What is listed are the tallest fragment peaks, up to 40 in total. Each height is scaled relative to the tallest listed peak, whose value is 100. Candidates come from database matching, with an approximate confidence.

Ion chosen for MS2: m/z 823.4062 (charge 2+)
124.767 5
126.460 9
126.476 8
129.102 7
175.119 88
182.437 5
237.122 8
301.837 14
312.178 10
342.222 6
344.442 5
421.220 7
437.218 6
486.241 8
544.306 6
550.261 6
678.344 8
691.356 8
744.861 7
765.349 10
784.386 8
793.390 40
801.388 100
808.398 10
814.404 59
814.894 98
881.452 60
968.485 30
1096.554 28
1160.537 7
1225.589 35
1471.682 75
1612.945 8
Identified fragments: prec-17^2+ 814.894, y1 175.119, b13 1471.682, y8 881.452, prec-18^2+ 814.404, y11 1225.589, y9 968.485, y10 1096.554, b6 765.349, y2 312.178, y4 486.241, y12^2+ 691.356, a2 237.122, b3 421.220, b4 550.261
Best hit: TYREQSPGQLSSHR - confident
Formula: C68H108N24O24; Monoisotopic mass: 1644.7968 Da; Source protein: ubiquitinyl hydrolase 1 (SMACR_08750, A0A8S9A009); Taxon: Sordaria macrospora; Precursor neutral mass: 1644.798 Da

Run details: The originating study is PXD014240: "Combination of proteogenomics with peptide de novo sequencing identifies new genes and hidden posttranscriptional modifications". Sample source (organism): Sordaria macrospora. Sample conditions: strain: R19027 (wild type); genotype: wild type; genome: PRJNA391581; material: mycelium; time: 7 days; medium: BMM liquid medium; method: trypsin digestion, pH 8. Cleaved with trypsin.